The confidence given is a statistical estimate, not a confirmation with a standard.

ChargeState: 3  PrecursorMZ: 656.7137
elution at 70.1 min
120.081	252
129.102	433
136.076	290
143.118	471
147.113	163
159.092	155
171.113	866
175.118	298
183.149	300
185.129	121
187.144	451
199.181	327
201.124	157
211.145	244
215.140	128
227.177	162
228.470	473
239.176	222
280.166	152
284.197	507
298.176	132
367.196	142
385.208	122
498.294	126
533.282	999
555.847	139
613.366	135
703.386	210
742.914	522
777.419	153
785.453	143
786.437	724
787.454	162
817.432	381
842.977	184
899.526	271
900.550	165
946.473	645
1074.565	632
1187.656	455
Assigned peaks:
120.081	immonium F
143.118	a2
171.113	b2
175.118	y1
183.149	IP-CO internal
185.129	AL internal
199.181	LI-CO internal
201.124	IS internal
211.145	IP internal
227.177	LI internal
280.166	ISP-H2O internal
284.197	b3
298.176	ISP internal
385.208	SPTV internal
533.282	y4
703.386	y6
742.914	y13++
777.419	y14-H2O++
786.437	y14++
817.432	y7
842.977	y15++
899.526	y16++
946.473	y8
1074.565	y9
1187.656	y10
First choice: VALISPTVLKENGIPFNR
Match confidence: almost certain
Other candidates: none
Explained intensity: 74%; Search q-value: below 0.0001; Protein: Lysine-specific demethylase 4D (KDM4D, Q6B0I6); Position in protein: 246-263; Precursor neutral mass: 1967.119 Da; Order not fixed by the main ion series: V1-A2, P6-V8, G13-I14, P15-N17

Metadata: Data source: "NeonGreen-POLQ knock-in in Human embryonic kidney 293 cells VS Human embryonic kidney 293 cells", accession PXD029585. The analysed material came from Homo sapiens. Recorded for this sample: strain: HEK-293T; material: nuclear extract; extract: mNeonGreen-Trap immunoprecipitation. Peptides were produced with trypsin as the protease. MS2 spectra: HCD, acquired on Orbitrap Exploris 480.